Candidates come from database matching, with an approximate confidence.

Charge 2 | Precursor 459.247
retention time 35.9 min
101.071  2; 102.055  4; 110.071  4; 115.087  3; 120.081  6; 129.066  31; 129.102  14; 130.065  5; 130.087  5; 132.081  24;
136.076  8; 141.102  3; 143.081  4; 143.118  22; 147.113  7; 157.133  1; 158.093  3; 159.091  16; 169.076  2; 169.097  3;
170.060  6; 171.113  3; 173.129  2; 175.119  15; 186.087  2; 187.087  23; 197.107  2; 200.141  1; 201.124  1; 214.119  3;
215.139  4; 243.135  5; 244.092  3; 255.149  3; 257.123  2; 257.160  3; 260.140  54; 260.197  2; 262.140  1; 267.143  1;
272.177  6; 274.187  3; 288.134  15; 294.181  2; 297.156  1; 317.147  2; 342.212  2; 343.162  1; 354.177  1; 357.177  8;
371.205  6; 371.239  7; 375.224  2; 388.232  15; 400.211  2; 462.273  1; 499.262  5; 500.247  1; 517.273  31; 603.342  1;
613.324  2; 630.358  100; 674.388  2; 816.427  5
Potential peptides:
1) TWIENVR | 0.99
Modified residues: none; Molecular formula: C41H64N12O12; Monoisotopic mass: 916.4767 Da; Share of listed intensity explained: 57%; Observed mass: 916.479 Da
Ions assigned: 630.358: y5; 260.140: a2; 517.273: y4; 159.091: Imm-W; 288.134: b2; 175.119: y1; 388.232: y3; 357.177: internal IEN; 371.205: y3-NH3; 243.135: internal IE; 499.262: y4-H2O; 102.055: Imm-E; 215.139: internal IE-CO; 274.187: y2; 214.119: internal NV; 158.093: y1-NH3; 257.160: y2-NH3; 244.092: internal EN; 400.211: y6-NH3 2+; 500.247: y4-NH3; 343.162: internal ENV

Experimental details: Sample conditions: organism: Treponema pedis; material: cell pellet. Proteins were proteolysed with trypsin. Note that the instrument was Q Exactive.